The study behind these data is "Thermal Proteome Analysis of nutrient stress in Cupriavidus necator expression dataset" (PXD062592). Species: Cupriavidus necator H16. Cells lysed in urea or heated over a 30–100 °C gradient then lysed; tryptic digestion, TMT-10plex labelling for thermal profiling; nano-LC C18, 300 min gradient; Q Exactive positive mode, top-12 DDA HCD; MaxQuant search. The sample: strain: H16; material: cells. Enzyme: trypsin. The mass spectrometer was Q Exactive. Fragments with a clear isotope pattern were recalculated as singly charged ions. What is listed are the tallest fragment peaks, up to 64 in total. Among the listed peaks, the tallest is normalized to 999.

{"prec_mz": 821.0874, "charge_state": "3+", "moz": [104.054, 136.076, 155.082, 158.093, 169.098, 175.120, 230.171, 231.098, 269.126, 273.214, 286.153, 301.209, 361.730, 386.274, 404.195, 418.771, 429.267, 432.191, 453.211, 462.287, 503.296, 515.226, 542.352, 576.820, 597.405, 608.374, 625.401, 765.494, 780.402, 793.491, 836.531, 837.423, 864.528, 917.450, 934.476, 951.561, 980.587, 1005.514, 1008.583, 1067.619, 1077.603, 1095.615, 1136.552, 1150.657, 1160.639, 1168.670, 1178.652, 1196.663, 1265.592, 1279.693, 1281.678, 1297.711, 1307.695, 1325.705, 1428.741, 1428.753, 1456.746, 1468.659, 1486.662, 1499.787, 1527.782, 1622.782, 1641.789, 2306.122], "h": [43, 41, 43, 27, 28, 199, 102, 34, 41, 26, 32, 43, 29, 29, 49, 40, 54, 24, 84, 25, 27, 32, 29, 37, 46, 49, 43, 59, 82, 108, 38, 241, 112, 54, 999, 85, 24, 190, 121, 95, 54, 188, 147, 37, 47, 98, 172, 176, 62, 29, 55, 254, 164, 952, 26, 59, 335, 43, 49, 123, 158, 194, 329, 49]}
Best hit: (+229.16)-RAPAPAASGSTEMAPGGGYTVQR
P(correct): 0.99
Not ruled out: none found
Monoisotopic mass: 2460.2382 Da
Explained intensity: 82%
Bonds covered: 16 of 22
Taxon: Cupriavidus necator
Order not shown by the fragments: A2-A4, G17-Y19, T20-Q22
Fragment annotation: 104.05 [imm(M)] | 136.08 [imm(Y)] | 155.08 [internal PG] | 158.09 [y1-NH3] | 169.10 [internal AP] | 175.12 [y1] | 230.17 [tag ion] | 231.10 [internal TE] | 269.13 [internal PGGG] | 286.15 [y2-NH3] | 361.73 [b5^2] | 386.27 [b1] | 432.19 [internal PGGGY] | 503.30 [y4] | 597.41 [a4] | 608.37 [b4-NH3] | 625.40 [b4] | 765.49 [a6] | 780.40 [y7] | 793.49 [b6] | 836.53 [a7] | 837.42 [y8] | 864.53 [b7] | 917.45 [y9-NH3] | 934.48 [y9] | 951.56 [b8] | 980.59 [a9] | 1005.51 [y10] | 1008.58 [b9] | 1067.62 [a10] | 1077.60 [b10-H2O] | 1095.62 [b10] | 1136.55 [y11] | 1168.67 [a11] | 1178.65 [b11-H2O] | 1196.66 [b11] | 1265.59 [y12] | 1297.71 [a12] | 1307.70 [b12-H2O] | 1325.71 [b12] | 1428.75 [a13] | 1456.75 [b13] | 1499.79 [a14] | 1527.78 [b14]